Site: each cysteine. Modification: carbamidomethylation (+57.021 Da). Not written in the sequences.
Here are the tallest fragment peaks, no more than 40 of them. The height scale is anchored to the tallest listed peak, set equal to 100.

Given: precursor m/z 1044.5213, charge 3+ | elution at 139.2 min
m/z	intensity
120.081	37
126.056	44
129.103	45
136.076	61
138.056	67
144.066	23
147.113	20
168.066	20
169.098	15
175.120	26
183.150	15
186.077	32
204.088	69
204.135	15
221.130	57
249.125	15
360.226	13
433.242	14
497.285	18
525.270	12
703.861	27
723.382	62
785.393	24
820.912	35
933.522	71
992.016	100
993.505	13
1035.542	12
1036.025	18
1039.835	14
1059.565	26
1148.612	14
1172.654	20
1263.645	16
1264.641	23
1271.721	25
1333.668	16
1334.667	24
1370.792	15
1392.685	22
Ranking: {"TFGDAIIHVSHIDYAVEDNTPLPEHGVGK": "90%"}
Elemental formula: C140H211N37O45; Error: +1.9 ppm; Explained intensity: 48%; Cleavages seen: 13 of 28
Fragment matches:
- 933.522: y9
- 723.382: y7
- 136.076: imm(Y)
- 221.130: a2
- 129.103: y1-H2O
- 120.081: imm(F)
- 820.912: b15 2+
- 703.861: b13 2+
- 785.393: b14 2+
- 1264.641: y12 isotope
- 1392.685: y13
- 147.113: y1
- 497.285: y5
- 1263.645: y12
- 204.135: y2
- 249.125: b2
- 1148.612: y11
- 360.226: y4

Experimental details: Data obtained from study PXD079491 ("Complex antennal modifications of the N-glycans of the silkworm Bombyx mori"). Sample species: Bombyx mori. Protease for the digest: trypsin. Spectra were acquired by HCD fragmentation; the instrument was Q Exactive HF.